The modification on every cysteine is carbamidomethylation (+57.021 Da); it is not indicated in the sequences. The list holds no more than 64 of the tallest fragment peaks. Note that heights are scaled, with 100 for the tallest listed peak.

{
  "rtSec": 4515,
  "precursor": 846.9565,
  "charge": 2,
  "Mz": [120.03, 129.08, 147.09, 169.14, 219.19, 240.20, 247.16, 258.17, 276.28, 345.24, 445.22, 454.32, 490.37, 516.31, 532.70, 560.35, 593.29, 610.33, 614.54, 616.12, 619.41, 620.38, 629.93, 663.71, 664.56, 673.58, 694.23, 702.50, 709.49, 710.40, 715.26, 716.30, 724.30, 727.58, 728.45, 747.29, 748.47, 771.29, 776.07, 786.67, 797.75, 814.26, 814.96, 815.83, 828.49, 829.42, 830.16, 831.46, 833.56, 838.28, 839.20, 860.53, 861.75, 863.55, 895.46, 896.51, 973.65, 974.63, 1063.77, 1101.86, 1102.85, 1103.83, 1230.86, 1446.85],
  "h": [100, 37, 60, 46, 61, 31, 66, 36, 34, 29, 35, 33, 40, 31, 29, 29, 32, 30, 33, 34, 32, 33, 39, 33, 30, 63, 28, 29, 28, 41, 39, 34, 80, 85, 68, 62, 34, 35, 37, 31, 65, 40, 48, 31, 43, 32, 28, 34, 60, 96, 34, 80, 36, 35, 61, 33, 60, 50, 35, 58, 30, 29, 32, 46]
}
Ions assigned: y1 (147.09), y2 (276.28), y4 (490.37), y5 (619.41), y7 (860.53), y8 (973.65), y9 (1101.86), y10 (1230.86), y10^2+ (616.12), y11^2+ (673.58), y12 (1446.85), y13^2+ (797.75), b2 (247.16), b7 (833.56), b12^2+ (709.49), b6-H2O (702.50), a2 (219.19), precursor-H2O^2+ (838.28), imm(F) (120.03), y9 isotope (1102.85)
Interpretation: VFTDEKLIQELTEK
How sure: secure
Theoretical neutral mass: 1691.8982 Da
Bonds covered: 11 of 13
Protein match: Uncharacterized protein (TGME49_243930, S8F712)
Position in protein: 903-916
Species: Toxoplasma gondii
Neutral mass: 1691.898 Da

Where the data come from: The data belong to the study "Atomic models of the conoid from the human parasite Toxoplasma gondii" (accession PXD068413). The sample was sourced from Toxoplasma gondii. Proteolysis was carried out with trypsin. Tandem mass spectra were obtained on Orbitrap Eclipse. The fragment scans are low resolution (about ±0.5 m/z).